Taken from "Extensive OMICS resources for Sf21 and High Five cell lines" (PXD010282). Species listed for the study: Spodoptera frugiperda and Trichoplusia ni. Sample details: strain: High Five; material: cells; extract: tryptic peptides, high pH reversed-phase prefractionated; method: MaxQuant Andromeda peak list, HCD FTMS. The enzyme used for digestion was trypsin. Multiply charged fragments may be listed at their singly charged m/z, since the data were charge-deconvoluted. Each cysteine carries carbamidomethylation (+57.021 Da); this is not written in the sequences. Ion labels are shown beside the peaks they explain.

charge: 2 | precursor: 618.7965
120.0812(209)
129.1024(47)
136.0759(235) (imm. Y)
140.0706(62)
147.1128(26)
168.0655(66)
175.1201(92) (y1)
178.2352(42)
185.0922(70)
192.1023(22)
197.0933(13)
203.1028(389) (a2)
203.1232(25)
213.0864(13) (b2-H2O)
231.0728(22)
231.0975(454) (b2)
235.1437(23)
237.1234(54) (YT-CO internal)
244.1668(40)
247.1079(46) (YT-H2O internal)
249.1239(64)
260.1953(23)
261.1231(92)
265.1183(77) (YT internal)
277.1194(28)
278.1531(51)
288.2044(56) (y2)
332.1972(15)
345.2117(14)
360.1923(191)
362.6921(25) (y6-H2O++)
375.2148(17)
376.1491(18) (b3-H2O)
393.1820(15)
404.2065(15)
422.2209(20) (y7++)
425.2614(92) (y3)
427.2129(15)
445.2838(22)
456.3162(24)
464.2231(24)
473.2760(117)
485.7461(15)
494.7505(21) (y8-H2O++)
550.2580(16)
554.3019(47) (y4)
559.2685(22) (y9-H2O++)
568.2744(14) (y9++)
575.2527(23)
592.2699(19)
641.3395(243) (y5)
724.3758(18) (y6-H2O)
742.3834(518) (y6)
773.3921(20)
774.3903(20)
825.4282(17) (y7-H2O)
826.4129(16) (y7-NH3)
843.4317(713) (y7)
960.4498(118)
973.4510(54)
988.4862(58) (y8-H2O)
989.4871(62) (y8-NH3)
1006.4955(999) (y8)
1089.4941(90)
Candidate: TEYTTSEHIR
Match probability: 0.99
Matched intensity: 71%
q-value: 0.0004
Specificity: one end was not made by the enzyme